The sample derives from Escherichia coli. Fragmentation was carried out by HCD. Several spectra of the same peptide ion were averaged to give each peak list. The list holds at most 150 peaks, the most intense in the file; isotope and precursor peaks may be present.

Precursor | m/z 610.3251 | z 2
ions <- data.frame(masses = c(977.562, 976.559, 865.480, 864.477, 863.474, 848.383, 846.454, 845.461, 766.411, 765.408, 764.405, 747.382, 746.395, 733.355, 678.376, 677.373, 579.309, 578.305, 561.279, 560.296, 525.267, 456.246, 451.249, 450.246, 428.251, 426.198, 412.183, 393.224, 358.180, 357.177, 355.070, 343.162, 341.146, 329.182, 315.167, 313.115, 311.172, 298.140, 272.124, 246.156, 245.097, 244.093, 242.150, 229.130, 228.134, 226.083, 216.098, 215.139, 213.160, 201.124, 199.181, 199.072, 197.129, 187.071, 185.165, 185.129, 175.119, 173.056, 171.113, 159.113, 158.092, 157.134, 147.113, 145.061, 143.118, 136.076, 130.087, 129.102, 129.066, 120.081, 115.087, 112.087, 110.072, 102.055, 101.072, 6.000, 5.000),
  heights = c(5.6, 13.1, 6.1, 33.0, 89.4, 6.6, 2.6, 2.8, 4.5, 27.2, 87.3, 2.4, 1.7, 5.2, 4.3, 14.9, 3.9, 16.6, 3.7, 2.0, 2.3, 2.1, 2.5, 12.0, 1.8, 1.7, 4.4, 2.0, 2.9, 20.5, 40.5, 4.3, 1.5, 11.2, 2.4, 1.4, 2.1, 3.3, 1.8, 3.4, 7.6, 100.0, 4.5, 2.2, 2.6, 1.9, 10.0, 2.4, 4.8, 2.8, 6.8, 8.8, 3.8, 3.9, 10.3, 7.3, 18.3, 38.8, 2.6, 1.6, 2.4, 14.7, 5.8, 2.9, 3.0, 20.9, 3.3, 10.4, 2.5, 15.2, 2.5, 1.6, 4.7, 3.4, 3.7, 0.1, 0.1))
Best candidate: DGAIVSVQGFAR
Chance of being right: 99%
Molecular formula: C53H86N16O17
Share of listed intensity explained: 80%
Cleavages seen: 10 of 11
Stretches of unproven order: D1-G2
Identified fragments: 175.119 (y1 +R), 246.156 (y2 +A), 393.224 (y3 +F), 450.246 (y4 +G), 578.305 (y5 +Q), 677.373 (y6 +V), 764.405 (y7 +S), 863.474 (y8 +V), 976.559 (y9 +I), 173.056 (b2 +DG), 244.093 (b3 +A), 357.177 (b4 +I), 456.246 (b5 +V), 158.092 (y1-17), 229.130 (y2-17), 561.279 (y5-17), 746.395 (y7-18), 747.382 (y7-17), 845.461 (y8-18), 226.083 (b3-18), 525.267 (b6-18), 145.061 (a2), 216.098 (a3), 329.182 (a4), 428.251 (a5), 129.066 (internal GA), 157.134 (internal AI-28), 185.129 (internal AI), 185.165 (internal IV-28), 213.160 (internal IV), 228.134 (internal VQ), 242.150 (internal GAI), 315.167 (internal SVQ), 101.072 (imm. Q), 112.087 (imm. R-17), 120.081 (imm. F), 245.097 (b3 13C), 358.180 (b4 13C), 451.249 (y4 13C), 579.309 (y5 13C), 678.376 (y6 13C), 765.408 (y7 13C), 766.411 (y7 13C2), 846.454 (y8-18 13C), 864.477 (y8 13C), 865.480 (y8 13C2), 977.562 (y9 13C)